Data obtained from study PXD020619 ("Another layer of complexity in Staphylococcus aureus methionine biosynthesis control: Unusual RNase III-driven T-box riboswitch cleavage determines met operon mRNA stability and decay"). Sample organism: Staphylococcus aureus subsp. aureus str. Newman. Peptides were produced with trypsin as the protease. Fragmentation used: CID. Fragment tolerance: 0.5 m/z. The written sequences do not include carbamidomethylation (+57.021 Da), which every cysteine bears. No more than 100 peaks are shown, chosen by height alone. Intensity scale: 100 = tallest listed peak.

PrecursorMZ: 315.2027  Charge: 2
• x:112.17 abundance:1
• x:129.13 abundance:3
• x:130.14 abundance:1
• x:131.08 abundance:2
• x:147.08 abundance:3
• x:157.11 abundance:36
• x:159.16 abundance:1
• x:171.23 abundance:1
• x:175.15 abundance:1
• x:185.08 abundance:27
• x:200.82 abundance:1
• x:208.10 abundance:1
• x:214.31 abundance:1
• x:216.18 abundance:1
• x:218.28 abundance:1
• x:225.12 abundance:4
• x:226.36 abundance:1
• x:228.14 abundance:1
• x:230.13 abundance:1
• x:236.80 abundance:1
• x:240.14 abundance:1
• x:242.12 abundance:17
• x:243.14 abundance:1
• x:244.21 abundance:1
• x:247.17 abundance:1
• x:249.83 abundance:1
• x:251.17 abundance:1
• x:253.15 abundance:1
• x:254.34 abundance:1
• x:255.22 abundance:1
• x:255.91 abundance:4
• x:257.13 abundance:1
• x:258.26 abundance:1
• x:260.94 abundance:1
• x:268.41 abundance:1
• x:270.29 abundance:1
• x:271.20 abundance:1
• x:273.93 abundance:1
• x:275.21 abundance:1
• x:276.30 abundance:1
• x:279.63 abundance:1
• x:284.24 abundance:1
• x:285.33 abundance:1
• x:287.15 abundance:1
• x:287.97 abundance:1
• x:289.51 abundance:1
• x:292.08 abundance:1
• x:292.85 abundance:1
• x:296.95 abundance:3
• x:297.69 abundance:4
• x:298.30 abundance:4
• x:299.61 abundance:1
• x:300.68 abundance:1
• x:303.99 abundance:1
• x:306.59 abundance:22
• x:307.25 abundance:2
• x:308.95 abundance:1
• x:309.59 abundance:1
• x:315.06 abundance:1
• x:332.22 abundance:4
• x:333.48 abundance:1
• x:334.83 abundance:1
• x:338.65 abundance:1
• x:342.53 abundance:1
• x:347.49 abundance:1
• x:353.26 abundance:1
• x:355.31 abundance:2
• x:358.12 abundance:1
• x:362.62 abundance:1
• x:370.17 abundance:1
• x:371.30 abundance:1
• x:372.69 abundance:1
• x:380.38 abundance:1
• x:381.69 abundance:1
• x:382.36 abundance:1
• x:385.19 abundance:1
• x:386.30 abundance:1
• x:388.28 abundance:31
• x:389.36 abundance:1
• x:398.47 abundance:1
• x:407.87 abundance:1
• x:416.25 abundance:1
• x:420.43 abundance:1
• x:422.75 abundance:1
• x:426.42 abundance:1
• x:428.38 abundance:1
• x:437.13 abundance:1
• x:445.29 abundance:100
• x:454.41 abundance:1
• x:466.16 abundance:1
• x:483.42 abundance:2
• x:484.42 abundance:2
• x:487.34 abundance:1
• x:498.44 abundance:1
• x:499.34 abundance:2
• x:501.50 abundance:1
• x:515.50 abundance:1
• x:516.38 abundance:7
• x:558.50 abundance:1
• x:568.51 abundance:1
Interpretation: AILGGAK
Reliability: 98%
Mods: none | Theoretical neutral mass: 628.3908 Da | Precursor error: +0.1 ppm | Matched intensity: 54% | Observed mass: 628.391 Da | Order not shown by the fragments: A1-I2, G4-A6
Interpreted peaks:
y1	147.08
y4	332.22
y5	445.29
b2	185.08
b3	298.30
y1-H2O	129.13
a2	157.11